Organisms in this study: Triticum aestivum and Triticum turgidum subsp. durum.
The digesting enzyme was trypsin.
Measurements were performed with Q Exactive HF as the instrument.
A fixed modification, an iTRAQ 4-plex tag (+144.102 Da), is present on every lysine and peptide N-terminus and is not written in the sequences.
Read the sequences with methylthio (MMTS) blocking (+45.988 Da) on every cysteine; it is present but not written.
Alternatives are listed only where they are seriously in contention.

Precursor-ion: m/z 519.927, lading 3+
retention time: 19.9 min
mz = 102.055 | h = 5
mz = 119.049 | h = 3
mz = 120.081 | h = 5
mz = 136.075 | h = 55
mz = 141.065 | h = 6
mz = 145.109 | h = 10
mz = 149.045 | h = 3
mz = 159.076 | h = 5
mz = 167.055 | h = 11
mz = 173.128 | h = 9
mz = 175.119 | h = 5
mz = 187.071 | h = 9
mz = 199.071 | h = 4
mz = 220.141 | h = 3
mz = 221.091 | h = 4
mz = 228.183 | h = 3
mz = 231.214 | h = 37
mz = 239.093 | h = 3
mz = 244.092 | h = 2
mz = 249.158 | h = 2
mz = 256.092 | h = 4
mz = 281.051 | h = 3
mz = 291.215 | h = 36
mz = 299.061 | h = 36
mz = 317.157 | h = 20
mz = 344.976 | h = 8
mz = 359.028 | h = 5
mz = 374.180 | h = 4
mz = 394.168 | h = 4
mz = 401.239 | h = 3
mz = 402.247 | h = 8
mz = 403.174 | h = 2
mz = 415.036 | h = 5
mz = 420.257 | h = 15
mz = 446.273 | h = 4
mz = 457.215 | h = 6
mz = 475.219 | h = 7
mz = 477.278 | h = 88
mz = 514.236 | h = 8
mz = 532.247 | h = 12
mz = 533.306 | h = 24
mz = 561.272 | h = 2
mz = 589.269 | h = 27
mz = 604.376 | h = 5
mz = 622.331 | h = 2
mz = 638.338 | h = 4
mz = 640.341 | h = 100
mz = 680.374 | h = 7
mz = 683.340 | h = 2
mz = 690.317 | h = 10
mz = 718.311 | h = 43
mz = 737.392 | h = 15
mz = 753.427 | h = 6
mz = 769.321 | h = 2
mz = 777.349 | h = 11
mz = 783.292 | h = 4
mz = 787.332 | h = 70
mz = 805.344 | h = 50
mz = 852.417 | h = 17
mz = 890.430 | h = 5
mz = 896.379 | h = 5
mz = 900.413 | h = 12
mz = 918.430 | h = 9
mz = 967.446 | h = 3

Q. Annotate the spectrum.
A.
- y_4, 640.34
- y_3, 477.28
- b_8-H2O, 787.33
- imm(Y), 136.08
- b_8, 805.34
- b_7, 718.31
- y_1, 291.22
- b_6, 589.27
- b_2, 317.16
- y_2, 420.26
- b_5, 532.25
- b_9-H2O, 900.41
- a_8, 777.35
- whole tag, 145.11
- a_7, 690.32
- b_9, 918.43
- internal-GE, 187.07
- b_5-H2O, 514.24
- y_2-H2O, 402.25
- internal-GT-H2O, 141.07
- b_4-H2O, 457.22
- y_5, 753.43
- imm(E), 102.06
- a_9, 890.43
- internal-GT, 159.08
- b_3, 374.18
- internal-YG, 221.09
- a_6, 561.27
- internal-GGE, 244.09
- y_4-H2O, 622.33

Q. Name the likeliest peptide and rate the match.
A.
1) GN[+0.9840]GTGGESIYGEK 0.98

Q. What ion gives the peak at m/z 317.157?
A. For m/z 317.157, the assignment is b_2: the first 2 residues (GN), charge 1+.

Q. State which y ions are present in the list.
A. y1, y2, y3, y4 and y5.

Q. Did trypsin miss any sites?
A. None were missed.

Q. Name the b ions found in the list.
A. b2, b3, b5, b6, b7, b8 and b9.